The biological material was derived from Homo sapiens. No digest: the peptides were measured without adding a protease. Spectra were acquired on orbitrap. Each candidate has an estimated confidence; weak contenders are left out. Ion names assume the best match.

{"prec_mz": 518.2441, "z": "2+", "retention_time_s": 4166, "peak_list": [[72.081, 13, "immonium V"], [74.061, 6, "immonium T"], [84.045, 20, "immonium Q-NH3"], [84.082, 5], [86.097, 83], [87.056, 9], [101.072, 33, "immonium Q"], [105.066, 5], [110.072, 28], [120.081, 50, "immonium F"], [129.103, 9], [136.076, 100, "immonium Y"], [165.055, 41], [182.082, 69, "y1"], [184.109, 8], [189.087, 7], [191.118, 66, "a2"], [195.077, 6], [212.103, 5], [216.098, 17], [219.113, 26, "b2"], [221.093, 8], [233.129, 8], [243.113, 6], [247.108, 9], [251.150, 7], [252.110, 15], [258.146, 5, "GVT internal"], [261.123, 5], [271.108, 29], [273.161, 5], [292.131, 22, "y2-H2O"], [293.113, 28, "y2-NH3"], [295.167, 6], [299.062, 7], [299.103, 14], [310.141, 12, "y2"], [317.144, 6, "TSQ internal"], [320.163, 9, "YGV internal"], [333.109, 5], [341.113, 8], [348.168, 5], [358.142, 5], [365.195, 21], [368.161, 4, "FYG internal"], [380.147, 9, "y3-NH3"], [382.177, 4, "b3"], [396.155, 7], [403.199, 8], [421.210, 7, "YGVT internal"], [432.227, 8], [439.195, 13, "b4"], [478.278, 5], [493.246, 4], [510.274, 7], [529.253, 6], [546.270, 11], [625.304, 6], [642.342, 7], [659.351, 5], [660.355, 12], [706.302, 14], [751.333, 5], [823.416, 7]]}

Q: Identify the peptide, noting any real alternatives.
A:
1. AFYGVTSQY 0.99

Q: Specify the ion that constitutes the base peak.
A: Ion: immonium Y. m/z: 136.076. Corresponds to the immonium ion of tyrosine.

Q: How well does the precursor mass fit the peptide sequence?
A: With a calculated m/z of 518.2427, the error comes to +2.6 ppm.

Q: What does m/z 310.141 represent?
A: m/z 310.141 represents y2, namely the last 2 residues (QY), charge 1+.